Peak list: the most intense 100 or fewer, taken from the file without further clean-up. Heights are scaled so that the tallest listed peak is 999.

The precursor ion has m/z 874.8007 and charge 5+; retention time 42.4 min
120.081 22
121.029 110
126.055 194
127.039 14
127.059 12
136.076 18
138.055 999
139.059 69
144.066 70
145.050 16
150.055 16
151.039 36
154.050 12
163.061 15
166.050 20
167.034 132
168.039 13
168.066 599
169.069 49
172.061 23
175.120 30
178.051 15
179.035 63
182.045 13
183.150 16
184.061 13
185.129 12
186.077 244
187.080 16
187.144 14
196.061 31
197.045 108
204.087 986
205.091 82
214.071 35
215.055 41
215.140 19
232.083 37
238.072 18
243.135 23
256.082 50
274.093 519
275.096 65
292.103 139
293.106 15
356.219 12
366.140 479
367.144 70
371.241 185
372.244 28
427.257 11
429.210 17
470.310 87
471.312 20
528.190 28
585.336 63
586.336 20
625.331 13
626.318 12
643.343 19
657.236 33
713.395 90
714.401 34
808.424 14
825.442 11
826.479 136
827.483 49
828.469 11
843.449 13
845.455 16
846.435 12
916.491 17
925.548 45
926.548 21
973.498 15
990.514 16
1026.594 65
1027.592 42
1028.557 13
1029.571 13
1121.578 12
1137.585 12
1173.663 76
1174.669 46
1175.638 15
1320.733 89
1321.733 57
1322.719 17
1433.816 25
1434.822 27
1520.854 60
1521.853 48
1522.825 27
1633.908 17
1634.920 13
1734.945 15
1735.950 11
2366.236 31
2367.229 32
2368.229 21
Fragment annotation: -
Proposed sequence: no peptide assigned

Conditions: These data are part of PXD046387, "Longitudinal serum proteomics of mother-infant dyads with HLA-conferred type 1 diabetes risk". The sample analysed here came from Homo sapiens. The sample: material: serum; clinical group: HLA-conferred type 1 diabetes risk. The digesting enzyme was trypsin. Fragmentation was carried out by HCD, with Q Exactive HF as the instrument.